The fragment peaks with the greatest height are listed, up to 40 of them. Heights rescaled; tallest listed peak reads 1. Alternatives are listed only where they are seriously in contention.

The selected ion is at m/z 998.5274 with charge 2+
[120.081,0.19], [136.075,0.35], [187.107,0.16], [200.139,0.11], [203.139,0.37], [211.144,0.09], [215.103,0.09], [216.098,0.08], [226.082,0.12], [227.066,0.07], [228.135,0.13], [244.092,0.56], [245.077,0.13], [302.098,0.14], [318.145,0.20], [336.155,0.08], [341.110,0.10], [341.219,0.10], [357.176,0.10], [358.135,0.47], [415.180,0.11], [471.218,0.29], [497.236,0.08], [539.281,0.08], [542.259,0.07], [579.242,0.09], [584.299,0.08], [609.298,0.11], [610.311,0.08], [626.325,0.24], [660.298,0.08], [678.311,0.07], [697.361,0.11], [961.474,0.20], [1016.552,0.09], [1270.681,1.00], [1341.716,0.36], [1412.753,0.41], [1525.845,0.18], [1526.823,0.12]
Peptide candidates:
1) NENLLAAPLVTYAPAGPER: 99%
PTMs: none
Chemical formula: C89H142N24O28
Mass error: -1.1 ppm
Backbone bonds with an ion: 9 of 18
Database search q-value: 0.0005
Observed mass: 1995.040 Da
Peak labels:
136.075 imm Y
200.139 internal-NL-CO
211.144 internal-PL
216.098 a2
226.082 b2-H2O
227.066 b2-NH3
228.135 internal-NL
244.092 b2
318.145 internal-TYA-H2O
336.155 internal-TYA
341.110 b3-NH3
341.219 internal-NLL
357.176 internal-ENL
358.135 b3
471.218 b4
584.299 b5
609.298 y6-NH3
626.325 y6
697.361 y7
961.474 y9
1270.681 y12
1341.716 y13
1412.753 y14
1525.845 y15

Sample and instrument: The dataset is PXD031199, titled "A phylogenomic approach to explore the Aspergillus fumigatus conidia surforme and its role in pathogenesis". Trypsin shaving of the conidial surface of four Aspergillus species (A. fumigatus, A. fischeri, A. oerlinghausenensis, A. lentulus) in resting and swollen (4 h germinated) conidia. The aim is to find surface proteins unique to A. fumigatus. Three biological replicates per species. Experimental condition: material: conidial surface peptides (trypsin shaving); medium: potato dextrose agar. For digestion, trypsin was used. The spectra were recorded on Q Exactive HF.